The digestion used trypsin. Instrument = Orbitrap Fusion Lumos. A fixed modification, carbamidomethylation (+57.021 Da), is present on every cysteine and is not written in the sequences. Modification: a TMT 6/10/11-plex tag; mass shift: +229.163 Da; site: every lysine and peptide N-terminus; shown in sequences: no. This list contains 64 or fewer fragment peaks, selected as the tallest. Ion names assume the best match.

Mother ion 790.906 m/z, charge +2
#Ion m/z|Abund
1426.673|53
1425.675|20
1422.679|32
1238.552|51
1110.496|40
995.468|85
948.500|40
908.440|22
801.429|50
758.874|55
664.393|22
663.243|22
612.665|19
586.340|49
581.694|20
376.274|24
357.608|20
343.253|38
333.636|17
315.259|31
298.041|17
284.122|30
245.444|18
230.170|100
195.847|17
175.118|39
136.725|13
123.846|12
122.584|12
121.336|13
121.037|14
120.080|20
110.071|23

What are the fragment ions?
ion	m/z
cleaved tag	230.170
y9+	995.468
y11+	1238.552
b6+	801.429
b3+	586.340
y10+	1110.496
b7+	948.500
y1+	175.118
b1+	343.253
a1+	315.259
y8+	908.440
immonium F	120.080

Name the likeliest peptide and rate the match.
1. LQDSGAFQCVAR	confident, 99%

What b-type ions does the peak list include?
b1, b3, b6 and b7.

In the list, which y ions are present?
y1, y8, y9, y10 and y11.